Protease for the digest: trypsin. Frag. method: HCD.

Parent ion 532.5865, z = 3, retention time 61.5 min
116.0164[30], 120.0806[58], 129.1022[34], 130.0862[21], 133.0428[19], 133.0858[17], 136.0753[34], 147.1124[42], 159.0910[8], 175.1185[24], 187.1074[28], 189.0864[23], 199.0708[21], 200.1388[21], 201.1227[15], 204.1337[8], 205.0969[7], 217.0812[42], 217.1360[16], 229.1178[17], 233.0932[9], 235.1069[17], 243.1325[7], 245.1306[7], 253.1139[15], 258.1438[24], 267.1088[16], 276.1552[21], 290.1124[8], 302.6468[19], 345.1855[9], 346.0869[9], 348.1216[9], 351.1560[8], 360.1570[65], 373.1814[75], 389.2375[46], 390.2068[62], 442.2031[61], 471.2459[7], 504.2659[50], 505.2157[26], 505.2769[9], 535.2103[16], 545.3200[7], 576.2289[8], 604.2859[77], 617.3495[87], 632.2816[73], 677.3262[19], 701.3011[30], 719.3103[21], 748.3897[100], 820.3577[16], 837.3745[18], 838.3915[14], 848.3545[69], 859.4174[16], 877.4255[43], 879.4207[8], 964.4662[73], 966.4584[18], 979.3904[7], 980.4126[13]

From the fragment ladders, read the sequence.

The precursor, m/z 532.5865 with charge state 3+, has neutral mass 1594.738 Da.

The y series goes from the C-terminus, and its starting value is water plus a proton (19.018):
y1 147.1124: +128.0946 = K
y2 276.1552: +129.0428 = E
y3 389.2375: +113.0823 = L/I
y4 504.2659: +115.0284 = D
y5 617.3495: +113.0836 = L/I
y6 748.3897: +131.0402 = M
y7 877.4255: +129.0358 = E
y8 964.4662: +87.0407 = S
MH+ exceeds the last y ion by 631.28, corresponding to an unread stretch

b ladder, read from the N-terminal end, beginning with a proton (1.007):
b? 373.1814: +372.1741 = possibly W + W
b? 632.2816: +259.1002 = possibly C(+57.02) + V, or M + Q (order not shown)
b? 719.3103: +87.0287 = S
b? 848.3545: +129.0442 = E
b? 979.3904: +131.0359 = M

The steps fix [gap 372.1741][gap 259.1002]SEMLDLEK, where a mass stands for residues that they leave open. Mass does not tell L from I, so L stands for either.

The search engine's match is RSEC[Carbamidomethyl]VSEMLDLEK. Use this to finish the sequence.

372.1741: RSE, 372.176 by calculation
259.1002: C[Carbamidomethyl]V, 259.099 by calculation
Peptide mass: 1594.733 Da (calculated).

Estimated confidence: confident
Fragment ions: 147.11 = y1+ +K, 276.16 = y2+ +E, 389.24 = y3+ +L, 504.27 = y4+ +D, 617.35 = y5+ +L, 748.39 = y6+ +M, 877.43 = y7+ +E, 964.47 = y8+ +S, 373.18 = b3+ +RSE, 267.11 = b4++ +C[Carbamidomethyl], 632.28 = b5+ +V, 719.31 = b6+ +S, 360.16 = b6++, 848.35 = b7+ +E, 979.39 = b8+ +M, 129.10 = y1-H2O+, 130.09 = y1-NH3+, 258.14 = y2-H2O+, 859.42 = y7-H2O+, 701.30 = b6-H2O+, 351.16 = b6-H2O++, 345.19 = a3+, 604.29 = a5+, 820.36 = a7+, 187.11 = VS internal, 189.09 = SE-CO internal, 199.07 = SE-H2O internal, 201.12 = LD-CO internal, 217.08 = SE internal, 217.14 = ML-CO internal, 229.12 = LD internal, 243.13 = LE internal, 245.13 = ML internal, 348.12 = SEM internal, 471.25 = LDLE internal, 133.04 = immonium C(cam)